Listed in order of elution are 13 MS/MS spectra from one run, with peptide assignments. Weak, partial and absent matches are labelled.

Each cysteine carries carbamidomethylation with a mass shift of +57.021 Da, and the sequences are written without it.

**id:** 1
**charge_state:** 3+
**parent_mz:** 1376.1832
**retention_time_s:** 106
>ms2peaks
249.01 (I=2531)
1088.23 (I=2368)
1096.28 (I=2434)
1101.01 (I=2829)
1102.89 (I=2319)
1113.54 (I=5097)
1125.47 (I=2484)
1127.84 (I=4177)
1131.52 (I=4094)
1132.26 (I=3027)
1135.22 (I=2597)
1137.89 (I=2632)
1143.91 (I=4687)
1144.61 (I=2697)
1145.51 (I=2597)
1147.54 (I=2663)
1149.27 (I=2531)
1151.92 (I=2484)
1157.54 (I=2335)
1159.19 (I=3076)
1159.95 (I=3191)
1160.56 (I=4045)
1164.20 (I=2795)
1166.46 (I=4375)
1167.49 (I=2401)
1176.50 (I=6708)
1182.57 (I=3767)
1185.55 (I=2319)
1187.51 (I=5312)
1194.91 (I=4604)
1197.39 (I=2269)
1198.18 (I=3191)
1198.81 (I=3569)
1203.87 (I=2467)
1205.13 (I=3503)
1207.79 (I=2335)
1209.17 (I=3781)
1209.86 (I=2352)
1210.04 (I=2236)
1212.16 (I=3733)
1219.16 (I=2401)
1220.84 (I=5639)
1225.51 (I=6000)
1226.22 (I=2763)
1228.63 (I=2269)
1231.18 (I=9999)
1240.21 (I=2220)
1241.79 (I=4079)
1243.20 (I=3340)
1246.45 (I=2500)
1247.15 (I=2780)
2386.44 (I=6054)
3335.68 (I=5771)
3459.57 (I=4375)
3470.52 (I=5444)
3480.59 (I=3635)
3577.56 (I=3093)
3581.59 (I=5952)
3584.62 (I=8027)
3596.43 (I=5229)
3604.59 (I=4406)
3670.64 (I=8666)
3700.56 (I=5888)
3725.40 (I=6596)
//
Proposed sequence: no confident match
Observed mass: 4125.528 Da

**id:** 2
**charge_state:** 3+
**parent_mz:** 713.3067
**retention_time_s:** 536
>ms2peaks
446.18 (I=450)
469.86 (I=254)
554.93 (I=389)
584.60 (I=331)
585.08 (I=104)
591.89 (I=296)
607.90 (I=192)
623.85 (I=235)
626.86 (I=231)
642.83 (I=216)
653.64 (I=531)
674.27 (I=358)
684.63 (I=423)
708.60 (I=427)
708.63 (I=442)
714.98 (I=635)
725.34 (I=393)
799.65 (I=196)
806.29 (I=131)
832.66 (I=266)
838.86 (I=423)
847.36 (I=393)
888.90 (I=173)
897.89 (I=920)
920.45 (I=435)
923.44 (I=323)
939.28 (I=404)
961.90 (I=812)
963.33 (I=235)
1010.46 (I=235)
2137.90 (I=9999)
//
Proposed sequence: SQETDEDVHSSEVDSSASTK - 60%
Observed mass: 2136.898 Da
Interpreted peaks:
  446.18 b4
  923.44 y9
  961.90 y18^2
  1010.46 y10
  2137.90 precursor

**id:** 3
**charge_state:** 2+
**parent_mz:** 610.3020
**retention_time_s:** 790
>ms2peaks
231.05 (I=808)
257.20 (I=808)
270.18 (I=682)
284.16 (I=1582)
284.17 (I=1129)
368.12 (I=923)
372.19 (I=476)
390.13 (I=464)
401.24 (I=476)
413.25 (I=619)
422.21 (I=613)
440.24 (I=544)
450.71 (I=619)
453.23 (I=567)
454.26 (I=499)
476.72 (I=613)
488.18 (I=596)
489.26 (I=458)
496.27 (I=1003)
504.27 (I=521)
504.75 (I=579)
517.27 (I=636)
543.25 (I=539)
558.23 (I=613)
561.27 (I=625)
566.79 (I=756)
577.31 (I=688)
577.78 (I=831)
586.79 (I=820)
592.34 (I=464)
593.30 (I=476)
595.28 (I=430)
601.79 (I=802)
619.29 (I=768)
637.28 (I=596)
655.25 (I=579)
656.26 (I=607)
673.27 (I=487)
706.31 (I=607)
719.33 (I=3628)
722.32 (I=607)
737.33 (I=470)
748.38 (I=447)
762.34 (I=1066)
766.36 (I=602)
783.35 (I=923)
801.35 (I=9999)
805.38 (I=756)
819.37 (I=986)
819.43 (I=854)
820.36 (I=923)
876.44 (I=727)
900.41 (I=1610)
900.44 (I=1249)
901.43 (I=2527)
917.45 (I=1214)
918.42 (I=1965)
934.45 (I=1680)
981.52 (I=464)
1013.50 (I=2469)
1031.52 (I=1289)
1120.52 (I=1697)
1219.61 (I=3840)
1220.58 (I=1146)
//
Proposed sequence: VWDISDDGKGK - 75%
Observed mass: 1218.589 Da
Interpreted peaks:
  504.27 y5
  601.79 precursor-17^2
  619.29 y6
  819.43 y8
  934.45 y9
  1120.52 y10

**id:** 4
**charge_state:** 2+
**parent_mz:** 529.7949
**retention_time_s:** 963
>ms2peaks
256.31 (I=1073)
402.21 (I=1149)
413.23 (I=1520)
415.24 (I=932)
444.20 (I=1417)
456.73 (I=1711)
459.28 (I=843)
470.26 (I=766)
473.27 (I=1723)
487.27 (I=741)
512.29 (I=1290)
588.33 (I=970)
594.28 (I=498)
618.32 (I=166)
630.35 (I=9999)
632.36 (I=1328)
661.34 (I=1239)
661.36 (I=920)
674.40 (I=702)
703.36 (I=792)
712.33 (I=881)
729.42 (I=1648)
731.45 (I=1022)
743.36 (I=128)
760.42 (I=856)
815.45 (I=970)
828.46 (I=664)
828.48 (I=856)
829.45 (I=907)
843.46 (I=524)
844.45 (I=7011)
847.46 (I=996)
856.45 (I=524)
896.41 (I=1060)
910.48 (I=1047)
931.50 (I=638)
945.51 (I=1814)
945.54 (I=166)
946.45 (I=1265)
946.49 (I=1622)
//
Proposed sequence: LTDVDAAVVR - 85%
Elemental formula: C45H79N13O16
Observed mass: 1057.575 Da
Interpreted peaks:
  630.35 y6
  729.42 y7
  844.45 y8
  945.51 y9

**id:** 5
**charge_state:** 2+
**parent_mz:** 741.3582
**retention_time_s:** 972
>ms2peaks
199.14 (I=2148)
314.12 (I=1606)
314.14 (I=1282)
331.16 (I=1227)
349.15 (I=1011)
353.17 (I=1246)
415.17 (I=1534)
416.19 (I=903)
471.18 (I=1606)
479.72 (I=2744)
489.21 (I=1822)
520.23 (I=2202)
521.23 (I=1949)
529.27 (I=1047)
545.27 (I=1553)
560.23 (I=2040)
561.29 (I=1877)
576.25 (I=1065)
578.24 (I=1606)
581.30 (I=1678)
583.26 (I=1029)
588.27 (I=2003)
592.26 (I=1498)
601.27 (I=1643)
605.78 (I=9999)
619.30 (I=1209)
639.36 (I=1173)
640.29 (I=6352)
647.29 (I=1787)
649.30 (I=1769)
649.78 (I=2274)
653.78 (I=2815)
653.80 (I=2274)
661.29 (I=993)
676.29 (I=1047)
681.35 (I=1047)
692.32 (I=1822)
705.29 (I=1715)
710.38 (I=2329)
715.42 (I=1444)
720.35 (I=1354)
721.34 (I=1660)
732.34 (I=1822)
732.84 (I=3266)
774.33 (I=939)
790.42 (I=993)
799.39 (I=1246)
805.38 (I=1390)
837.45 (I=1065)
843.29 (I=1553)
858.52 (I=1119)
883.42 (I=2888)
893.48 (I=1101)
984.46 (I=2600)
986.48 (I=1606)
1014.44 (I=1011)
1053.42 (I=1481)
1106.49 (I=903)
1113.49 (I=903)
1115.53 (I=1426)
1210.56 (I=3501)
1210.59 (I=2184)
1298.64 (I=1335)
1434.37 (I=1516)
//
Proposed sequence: ALSPETYTVEESR - 99%
Elemental formula: C63H100N16O25
Observed mass: 1480.702 Da
Interpreted peaks:
  314.14 internal-SPE
  520.23 y4
  581.30 b6-18
  592.26 internal-PETYT
  605.78 y10^2
  619.30 y5
  640.29 y11-18^2
  649.30 y11^2
  720.35 y6
  732.84 precursor-17^2
  883.42 y7
  984.46 y8
  1113.49 y9
  1210.56 y10

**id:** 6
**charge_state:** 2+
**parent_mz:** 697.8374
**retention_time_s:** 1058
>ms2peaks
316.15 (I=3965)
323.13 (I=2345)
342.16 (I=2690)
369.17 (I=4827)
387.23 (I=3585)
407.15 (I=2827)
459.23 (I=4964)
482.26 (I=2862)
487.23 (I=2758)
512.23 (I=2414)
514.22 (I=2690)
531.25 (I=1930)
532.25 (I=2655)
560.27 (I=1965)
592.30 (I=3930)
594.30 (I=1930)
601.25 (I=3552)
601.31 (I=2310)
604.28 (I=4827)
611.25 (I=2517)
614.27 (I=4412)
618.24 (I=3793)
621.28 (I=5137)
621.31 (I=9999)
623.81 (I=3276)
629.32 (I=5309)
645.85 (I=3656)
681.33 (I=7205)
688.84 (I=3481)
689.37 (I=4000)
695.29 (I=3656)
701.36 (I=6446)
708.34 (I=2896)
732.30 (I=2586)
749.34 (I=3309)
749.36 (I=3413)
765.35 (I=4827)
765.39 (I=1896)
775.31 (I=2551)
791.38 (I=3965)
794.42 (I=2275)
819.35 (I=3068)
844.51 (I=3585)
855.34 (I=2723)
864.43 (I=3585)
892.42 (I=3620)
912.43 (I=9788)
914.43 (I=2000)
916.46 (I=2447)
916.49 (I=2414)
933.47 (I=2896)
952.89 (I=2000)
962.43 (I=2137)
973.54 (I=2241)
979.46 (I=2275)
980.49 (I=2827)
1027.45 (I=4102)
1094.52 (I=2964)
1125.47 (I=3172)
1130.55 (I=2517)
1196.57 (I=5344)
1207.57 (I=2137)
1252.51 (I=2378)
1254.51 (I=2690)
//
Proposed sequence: none found
Observed mass: 1393.660 Da

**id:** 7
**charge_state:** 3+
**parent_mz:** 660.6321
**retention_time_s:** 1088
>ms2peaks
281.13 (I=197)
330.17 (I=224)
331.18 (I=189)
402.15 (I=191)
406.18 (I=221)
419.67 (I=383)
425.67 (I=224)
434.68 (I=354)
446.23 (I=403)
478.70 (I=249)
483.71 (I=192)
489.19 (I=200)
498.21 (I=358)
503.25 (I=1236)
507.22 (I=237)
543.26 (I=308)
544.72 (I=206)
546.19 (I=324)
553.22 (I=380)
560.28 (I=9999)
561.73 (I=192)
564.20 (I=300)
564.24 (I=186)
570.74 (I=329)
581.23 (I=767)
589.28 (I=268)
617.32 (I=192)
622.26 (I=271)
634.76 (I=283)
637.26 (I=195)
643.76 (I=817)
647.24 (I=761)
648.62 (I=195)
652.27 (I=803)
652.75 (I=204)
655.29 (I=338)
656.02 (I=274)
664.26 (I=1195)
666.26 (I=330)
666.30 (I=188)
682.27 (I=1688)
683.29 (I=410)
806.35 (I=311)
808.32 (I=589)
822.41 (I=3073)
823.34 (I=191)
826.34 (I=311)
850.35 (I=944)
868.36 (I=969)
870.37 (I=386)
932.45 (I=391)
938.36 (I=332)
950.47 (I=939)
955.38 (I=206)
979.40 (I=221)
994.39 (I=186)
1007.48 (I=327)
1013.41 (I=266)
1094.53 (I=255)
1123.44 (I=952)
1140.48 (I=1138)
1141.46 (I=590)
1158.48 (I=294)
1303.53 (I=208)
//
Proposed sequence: unassigned
Observed mass: 1978.874 Da

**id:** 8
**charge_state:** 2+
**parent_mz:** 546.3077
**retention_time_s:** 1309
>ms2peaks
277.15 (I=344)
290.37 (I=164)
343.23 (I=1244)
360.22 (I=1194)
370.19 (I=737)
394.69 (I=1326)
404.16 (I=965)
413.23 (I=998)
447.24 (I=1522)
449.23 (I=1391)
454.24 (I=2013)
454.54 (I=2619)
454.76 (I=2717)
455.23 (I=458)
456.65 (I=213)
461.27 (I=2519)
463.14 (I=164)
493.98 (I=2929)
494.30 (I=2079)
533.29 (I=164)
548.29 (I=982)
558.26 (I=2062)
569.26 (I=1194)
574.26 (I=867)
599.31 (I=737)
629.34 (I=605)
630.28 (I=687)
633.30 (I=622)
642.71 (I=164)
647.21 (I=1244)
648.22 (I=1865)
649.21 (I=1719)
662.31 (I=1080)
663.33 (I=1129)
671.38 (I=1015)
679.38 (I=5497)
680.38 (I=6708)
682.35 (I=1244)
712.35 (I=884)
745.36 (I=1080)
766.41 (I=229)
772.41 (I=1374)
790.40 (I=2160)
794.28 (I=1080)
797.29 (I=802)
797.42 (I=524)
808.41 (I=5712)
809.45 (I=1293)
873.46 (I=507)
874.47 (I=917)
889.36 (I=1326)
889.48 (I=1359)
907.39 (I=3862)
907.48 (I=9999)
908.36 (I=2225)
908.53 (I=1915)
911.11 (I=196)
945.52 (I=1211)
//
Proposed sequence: AIVEGQFLSK - 85%
Elemental formula: C50H82N12O15
Observed mass: 1090.601 Da
Interpreted peaks:
  413.23 b4
  454.24 y8^2
  494.30 y4
  679.38 y6
  790.40 y7-18
  808.41 y7
  889.48 y8-18
  907.48 y8
  945.52 b9

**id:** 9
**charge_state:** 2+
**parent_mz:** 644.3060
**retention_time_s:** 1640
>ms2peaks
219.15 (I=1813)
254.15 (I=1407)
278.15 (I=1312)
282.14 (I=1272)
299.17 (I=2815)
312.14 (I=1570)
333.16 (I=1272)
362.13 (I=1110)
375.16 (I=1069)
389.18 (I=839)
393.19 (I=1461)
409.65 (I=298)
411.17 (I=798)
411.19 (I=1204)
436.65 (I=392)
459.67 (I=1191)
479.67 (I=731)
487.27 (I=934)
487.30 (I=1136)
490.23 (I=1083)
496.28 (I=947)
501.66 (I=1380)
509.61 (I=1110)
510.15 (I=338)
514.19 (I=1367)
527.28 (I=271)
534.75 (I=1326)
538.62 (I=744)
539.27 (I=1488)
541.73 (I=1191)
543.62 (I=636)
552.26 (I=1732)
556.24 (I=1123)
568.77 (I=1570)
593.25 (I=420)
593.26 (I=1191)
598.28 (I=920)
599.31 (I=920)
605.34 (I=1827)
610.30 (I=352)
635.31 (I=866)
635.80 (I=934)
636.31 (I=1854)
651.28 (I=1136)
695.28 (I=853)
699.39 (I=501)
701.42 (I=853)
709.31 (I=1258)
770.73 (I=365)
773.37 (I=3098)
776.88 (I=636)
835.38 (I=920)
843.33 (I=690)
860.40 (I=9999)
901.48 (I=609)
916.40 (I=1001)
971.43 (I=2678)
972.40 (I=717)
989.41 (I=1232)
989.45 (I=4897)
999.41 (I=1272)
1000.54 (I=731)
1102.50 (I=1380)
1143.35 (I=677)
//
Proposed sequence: not identified
Observed mass: 1286.597 Da

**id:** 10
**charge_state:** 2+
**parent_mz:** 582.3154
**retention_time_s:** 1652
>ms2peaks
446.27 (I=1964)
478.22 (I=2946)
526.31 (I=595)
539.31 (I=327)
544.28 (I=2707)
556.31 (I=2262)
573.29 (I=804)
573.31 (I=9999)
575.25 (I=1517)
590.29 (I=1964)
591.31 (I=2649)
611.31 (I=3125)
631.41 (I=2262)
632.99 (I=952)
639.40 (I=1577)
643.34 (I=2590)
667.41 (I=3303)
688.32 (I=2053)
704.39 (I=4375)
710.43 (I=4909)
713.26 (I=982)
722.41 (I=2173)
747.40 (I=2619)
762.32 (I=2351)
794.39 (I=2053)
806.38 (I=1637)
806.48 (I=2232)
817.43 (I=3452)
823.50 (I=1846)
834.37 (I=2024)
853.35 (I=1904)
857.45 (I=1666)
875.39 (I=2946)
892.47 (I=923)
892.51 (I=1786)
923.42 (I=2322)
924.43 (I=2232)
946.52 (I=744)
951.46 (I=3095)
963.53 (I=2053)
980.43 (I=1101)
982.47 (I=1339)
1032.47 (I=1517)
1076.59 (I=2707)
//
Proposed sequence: SIASTLLSESR - 90%
Elemental formula: C48H86N14O19
Observed mass: 1162.616 Da
Interpreted peaks:
  478.22 y4
  573.29 y5-18
  573.31 precursor-18^2
  591.31 y5
  704.39 y6
  892.47 y8
  963.53 y9
  1076.59 y10

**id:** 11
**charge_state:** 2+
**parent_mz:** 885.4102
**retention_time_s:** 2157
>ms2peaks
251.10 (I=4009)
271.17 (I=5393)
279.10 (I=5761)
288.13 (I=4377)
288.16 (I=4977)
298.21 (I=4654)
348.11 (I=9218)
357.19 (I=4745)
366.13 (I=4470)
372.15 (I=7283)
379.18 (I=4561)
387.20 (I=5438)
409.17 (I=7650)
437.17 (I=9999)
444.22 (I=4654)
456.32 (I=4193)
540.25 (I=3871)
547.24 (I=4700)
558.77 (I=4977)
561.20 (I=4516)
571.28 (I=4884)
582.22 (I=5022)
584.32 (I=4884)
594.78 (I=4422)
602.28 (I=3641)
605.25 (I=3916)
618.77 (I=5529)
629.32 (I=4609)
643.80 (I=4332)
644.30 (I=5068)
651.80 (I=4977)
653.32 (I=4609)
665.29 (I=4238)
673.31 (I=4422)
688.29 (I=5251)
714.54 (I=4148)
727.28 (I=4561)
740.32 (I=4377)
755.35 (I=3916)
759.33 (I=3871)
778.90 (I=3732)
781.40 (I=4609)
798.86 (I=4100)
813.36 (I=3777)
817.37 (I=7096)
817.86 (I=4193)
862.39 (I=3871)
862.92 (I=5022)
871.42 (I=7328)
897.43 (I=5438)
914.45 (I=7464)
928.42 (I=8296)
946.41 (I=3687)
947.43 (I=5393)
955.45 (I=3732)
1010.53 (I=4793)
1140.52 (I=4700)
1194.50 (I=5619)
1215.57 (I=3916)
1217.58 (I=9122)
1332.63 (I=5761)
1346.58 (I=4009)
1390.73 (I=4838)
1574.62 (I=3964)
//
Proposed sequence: unassigned
Observed mass: 1768.806 Da

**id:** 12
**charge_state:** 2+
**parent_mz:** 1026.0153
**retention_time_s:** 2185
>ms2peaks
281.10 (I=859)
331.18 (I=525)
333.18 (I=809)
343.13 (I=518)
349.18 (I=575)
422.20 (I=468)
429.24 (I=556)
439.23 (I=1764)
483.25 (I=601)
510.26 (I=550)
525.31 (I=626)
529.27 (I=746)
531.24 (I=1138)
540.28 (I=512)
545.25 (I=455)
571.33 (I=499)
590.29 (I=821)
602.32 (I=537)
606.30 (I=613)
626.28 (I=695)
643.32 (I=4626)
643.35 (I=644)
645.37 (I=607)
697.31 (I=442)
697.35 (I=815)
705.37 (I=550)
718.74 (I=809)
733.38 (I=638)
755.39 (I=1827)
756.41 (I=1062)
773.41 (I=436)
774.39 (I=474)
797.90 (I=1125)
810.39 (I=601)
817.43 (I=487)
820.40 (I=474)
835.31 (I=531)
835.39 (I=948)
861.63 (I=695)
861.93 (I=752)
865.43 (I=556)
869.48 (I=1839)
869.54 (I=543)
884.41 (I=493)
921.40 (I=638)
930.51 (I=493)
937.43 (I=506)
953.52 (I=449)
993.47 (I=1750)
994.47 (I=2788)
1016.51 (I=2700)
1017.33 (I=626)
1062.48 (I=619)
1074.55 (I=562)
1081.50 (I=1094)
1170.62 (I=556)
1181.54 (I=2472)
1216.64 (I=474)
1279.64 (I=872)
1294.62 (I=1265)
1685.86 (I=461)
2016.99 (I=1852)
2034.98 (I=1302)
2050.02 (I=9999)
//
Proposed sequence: no confident match
Observed mass: 2050.016 Da

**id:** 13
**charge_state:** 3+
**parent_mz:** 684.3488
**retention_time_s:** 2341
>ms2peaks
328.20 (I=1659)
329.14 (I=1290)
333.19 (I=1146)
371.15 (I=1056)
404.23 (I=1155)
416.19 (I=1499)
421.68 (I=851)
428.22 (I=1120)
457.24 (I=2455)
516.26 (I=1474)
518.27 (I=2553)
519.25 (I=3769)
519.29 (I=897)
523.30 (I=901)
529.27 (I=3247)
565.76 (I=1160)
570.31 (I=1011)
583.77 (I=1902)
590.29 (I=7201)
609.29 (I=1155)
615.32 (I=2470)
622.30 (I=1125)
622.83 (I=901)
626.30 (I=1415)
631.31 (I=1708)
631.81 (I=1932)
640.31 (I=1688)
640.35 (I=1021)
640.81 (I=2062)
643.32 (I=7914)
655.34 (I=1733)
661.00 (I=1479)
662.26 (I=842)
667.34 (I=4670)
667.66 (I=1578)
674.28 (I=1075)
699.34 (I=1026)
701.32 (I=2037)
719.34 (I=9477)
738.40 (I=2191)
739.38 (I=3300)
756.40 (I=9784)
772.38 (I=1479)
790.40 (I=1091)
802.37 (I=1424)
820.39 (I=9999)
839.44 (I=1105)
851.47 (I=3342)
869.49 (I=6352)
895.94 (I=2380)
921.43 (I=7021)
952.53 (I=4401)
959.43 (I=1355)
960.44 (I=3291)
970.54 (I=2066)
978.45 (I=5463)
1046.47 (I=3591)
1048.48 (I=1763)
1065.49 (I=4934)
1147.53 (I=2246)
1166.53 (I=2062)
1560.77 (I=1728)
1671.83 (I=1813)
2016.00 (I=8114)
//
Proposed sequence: unknown
Observed mass: 2050.025 Da

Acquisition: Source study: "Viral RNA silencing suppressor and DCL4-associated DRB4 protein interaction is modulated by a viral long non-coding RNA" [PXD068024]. Derived from Nicotiana benthamiana. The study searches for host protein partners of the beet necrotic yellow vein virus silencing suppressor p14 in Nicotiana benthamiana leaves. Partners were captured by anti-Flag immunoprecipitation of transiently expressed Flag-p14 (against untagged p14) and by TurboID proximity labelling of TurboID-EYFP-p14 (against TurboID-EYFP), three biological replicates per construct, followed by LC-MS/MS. Recorded for this sample: material: leaf; treatment: TurboID-EYFP-p14 (bait); extract: streptavidin enrichment of biotinylated proteins; dose: 200 µM biotin; time: 40 h post-infiltration plus 6 h biotin; method: timsTOF Pro 2, DDA. The digesting enzyme was trypsin.